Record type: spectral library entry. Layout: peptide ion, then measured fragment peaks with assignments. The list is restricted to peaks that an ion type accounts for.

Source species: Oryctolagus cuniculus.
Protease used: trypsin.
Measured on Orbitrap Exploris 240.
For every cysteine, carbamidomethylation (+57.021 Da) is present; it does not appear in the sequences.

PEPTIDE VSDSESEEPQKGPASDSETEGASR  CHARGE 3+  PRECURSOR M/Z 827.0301
159.11 38 a2
187.11 24 b2
226.12 53 int. GPA
354.21 41 int. PQK
390.21 29 y4
620.30 25 y6
696.33 38 y14^2
749.34 19 y7
808.88 82 y16^2
836.38 42 y8
864.40 22 y17-18^2
951.40 20 y9
981.44 59 y19^2
1038.43 52 y10
1045.97 17 y20^2
1089.47 19 y21^2
1109.47 17 y11
1190.50 23 y23^2
1206.51 49 y12
1263.54 100 y13
1391.64 17 y14
1616.75 21 y16
Assignment confidence: confident

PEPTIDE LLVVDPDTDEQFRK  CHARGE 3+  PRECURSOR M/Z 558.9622
112.09 12 imm(R-17)
120.08 98 imm(F)
129.10 100 y1-18
130.09 43 y1-17
147.11 60 y1
199.18 76 a2
227.18 36 b2
568.27 85 y9^2
707.38 21 y5
822.42 15 y6
923.46 33 y7
1038.49 19 y8
1135.54 48 y9
1250.56 14 y10
Assignment confidence: confident

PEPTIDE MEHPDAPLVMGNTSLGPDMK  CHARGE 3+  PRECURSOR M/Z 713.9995
110.07 68 imm(H)
129.10 69 y1-18
130.09 28 y1-17
147.11 56 y1
270.11 18 int. GPD
278.15 27 y2
389.67 24 b7^2
398.15 29 b3
490.23 27 y4
547.25 66 y5
643.32 15 y6-17
660.34 33 y6
681.26 69 b6
708.33 15 precursor-17^3
747.38 39 y7
848.43 19 y8
863.41 14 y17-17^2
891.40 100 b8
962.47 27 y9
990.47 59 b9
1019.49 46 y10
1150.52 24 y11
Assignment confidence: confident

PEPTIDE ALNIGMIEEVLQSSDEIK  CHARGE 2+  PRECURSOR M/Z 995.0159
129.10 23 y1-18
130.09 19 y1-17
147.11 38 y1
157.13 42 a2
185.13 59 b2
200.14 42 int. LN-28
215.14 16 int. IE-28
228.13 47 int. LN
242.15 17 int. LQ
243.13 11 int. IE
259.09 10 int. EE
260.20 19 y2
285.16 19 int. NIG
299.17 100 b3
302.16 11 int. IGM
371.23 9 y3-18
384.26 11 a4
389.24 10 y3
412.26 9 b4
416.20 9 int. NIGM
452.25 11 b5-17
487.24 11 y4-17
504.26 13 y4
583.29 30 b6-17
591.30 28 y5
600.32 19 b6
678.33 61 y6
696.38 9 b7-17
788.38 17 y7-18
789.37 20 y7-17
806.39 29 y7
919.47 52 y8
1018.54 25 y9
1130.56 8 y10-17
1147.59 24 y10
1258.61 13 y11-18
1276.63 57 y11
1389.72 35 y12
1520.75 12 y13
1521.77 14 y13 13C
1577.77 63 y14
Assignment confidence: confident